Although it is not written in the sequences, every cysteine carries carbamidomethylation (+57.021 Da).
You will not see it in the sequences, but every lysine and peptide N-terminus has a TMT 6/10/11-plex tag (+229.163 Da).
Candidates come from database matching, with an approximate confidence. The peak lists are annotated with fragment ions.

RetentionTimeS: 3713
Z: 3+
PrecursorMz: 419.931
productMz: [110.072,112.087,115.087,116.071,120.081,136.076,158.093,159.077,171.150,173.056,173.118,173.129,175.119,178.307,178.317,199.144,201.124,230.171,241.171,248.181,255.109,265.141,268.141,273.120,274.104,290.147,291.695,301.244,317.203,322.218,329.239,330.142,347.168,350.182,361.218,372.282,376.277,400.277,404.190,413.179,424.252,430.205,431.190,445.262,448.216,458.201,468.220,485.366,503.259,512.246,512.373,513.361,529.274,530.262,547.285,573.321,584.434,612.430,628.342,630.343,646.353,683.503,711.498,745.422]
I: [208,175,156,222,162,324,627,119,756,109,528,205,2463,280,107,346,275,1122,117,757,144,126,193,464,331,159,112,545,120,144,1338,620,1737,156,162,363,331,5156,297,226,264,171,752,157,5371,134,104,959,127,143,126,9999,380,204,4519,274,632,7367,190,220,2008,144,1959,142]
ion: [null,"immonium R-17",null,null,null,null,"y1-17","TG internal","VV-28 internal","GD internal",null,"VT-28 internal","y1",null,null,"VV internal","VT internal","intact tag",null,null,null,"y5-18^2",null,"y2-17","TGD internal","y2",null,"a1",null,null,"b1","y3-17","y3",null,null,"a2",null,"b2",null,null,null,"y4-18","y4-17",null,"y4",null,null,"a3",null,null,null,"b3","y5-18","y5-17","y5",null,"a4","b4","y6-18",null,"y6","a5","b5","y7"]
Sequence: VALVVVTGDR
Conf.: 0.99
Modified residues: only the fixed ones
Explained intensity: 89%
Bonds covered: 9 of 9
Neutral mass: 1256.771 Da
Order taken from the database: none

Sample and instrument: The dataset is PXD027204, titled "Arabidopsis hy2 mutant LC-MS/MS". The sample was taken from Arabidopsis thaliana. Recorded for this sample: strain: Col-4; material: seedlings; genotype: wild type; medium: half-strength Murashige and Skoog, 1% sucrose, agar; fraction: 5. Digestion: trypsin. Spectra from Orbitrap Fusion Lumos, fragmentation method HCD.